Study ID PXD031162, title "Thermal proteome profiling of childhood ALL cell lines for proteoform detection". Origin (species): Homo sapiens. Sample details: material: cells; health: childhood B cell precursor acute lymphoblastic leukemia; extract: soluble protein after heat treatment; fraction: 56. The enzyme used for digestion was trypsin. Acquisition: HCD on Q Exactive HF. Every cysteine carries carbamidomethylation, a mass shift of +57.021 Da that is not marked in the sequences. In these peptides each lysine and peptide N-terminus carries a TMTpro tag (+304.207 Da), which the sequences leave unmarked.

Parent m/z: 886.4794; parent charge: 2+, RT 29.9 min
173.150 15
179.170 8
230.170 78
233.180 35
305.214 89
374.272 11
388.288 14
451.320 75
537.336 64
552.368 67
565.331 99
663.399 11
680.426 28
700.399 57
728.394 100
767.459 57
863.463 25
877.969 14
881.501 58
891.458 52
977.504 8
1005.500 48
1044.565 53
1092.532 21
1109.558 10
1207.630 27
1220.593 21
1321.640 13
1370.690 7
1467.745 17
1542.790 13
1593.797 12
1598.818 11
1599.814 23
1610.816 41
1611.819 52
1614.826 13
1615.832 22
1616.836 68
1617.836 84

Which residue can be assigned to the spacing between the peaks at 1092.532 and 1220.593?
The interval measures 128.061 and matches glutamine (Q), residue mass 128.059.

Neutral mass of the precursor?
It comes to 1770.944 Da, via (m/z − 1.00728) × 2.

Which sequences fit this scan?
PYYYNSQTK (99%)

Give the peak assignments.
b3 = 728.39 | b2 = 565.33 | intact tag = 305.21 | y1 = 451.32 | y2 = 552.37 | a2 = 537.34 | y5 = 881.50 | y4 = 767.46 | a3 = 700.40 | y6 = 1044.57 | b4 = 891.46 | b5 = 1005.50 | y3 = 680.43 | y7 = 1207.63 | a4 = 863.46 | b7 = 1220.59 | b6 = 1092.53 | precursor-NH3++ = 877.97 | b8 = 1321.64 | y3-NH3 = 663.40 | a1 = 374.27 | a5 = 977.50 | y8 = 1370.69

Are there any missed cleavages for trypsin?
Count: 0.

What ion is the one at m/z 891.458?
The signal at m/z 891.458 is annotated b4: the first 4 residues (PYYY), charge 1+.